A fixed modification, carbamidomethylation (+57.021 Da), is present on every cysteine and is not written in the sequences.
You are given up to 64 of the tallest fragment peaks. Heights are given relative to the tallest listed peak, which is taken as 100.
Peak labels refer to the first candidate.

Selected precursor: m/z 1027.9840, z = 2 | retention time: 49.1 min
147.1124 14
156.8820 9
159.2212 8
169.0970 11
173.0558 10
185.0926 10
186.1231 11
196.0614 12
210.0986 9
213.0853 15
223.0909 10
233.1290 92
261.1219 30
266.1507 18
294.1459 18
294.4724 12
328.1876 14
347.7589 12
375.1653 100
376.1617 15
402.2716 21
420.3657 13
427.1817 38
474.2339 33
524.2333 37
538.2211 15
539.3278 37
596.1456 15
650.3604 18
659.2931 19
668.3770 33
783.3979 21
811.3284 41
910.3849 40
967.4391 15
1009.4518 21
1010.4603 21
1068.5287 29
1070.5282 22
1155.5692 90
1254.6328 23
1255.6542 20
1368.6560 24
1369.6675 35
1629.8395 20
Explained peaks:
y1 +K	147.1124
y4 +GVV	402.2716
y5 +H	539.3278
y6 +E	668.3770
y7 +D	783.3979
y10 +GEV	1068.5287
y11 +S	1155.5692
y12 +V	1254.6328
y13 +N	1368.6560
b2 +[Gln->pyro-Glu]-QT	213.0853
b4 +VD	427.1817
b5 +P	524.2333
y6-H2O	650.3604
b2-NH3	196.0614
b3-H2O	294.1459
a2	185.0926
int. PYN	375.1653
int. PYNV	474.2339
y13 13C	1369.6675
Putative peptide: [Gln->pyro-Glu]-QTVDPYNVSGEVDEHGVVK
Assignment confidence: firm, 99%
Elemental formula: C89H135N23O33; Monoisotopic mass: 2053.9593 Da; Precursor mass error: -2.8 ppm; Share of listed intensity explained: 54%; Backbone bonds with an ion: 12 of 18; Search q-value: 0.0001; Source protein: Tryptophan--tRNA ligase, cytoplasmic (MMYC01_203168, A0A175W1R1); Taxon: Madurella mycetomatis; Observed mass: 2053.953 Da; Order not fixed by the main ion series: Q1-T2, V3-D4, G10-V12, G16-V18

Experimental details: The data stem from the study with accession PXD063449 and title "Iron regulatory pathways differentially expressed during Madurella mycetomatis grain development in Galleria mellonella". This sample is of Madurella mycetomatis origin. The sample: strain: MM55; material: mycelia; treatment: iron limitation; time: 7 days; medium: iron-deplete yeast nitrogen base with glucose and glutamine, pH 6.5; extract: SDS lysate, FASP tryptic digest. Proteins were subjected to digestion with trypsin. Precursors were fragmented using HCD; instrument: Q Exactive.